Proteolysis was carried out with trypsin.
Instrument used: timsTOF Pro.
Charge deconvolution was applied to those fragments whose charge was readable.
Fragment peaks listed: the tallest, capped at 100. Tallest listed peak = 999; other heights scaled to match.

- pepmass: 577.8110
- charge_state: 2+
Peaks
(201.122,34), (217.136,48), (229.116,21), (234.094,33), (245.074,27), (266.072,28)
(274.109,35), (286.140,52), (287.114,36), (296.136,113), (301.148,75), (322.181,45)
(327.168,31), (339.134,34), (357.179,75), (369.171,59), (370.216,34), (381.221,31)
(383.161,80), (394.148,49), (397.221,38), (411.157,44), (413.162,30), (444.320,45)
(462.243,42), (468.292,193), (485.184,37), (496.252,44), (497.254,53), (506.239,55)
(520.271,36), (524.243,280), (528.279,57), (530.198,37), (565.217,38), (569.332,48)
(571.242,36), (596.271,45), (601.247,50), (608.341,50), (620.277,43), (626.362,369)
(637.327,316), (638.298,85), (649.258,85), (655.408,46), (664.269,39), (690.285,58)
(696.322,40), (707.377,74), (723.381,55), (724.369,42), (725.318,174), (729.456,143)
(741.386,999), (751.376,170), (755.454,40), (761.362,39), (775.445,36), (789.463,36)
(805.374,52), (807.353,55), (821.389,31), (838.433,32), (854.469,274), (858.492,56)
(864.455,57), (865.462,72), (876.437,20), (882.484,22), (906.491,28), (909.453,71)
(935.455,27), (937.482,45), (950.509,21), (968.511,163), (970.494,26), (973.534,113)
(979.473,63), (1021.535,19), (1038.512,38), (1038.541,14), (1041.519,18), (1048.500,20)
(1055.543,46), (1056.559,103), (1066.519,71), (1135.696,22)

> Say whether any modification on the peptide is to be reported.
No, none to report.

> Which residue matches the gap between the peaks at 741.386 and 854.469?
Taking the difference yields 113.083, in agreement with leucine or isoleucine (L/I), residue mass 113.084.

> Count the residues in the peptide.
11 residues in total.

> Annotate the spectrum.
m/z 468.292: y4
m/z 569.332: y5
m/z 626.362: y6
m/z 741.386: y7
m/z 854.469: y8
m/z 968.511: y9
m/z 1055.543: y10
m/z 528.279: y10++
m/z 301.148: b3
m/z 937.482: b9
m/z 201.122: y2-NH3
m/z 608.341: y6-H2O
m/z 723.381: y7-H2O
m/z 724.369: y7-NH3
m/z 950.509: y9-H2O
m/z 1038.512: y10-NH3
m/z 807.353: b8-NH3
m/z 496.252: b10-NH3++
m/z 286.140: IDG internal
m/z 296.136: GTH internal

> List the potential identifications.
* VSNIDGTHIAK 0.99

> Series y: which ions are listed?
y4, y5, y6, y7, y8, y9 and y10.

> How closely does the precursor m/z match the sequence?
m/z (calc) = 577.8118; error = -1.5 ppm.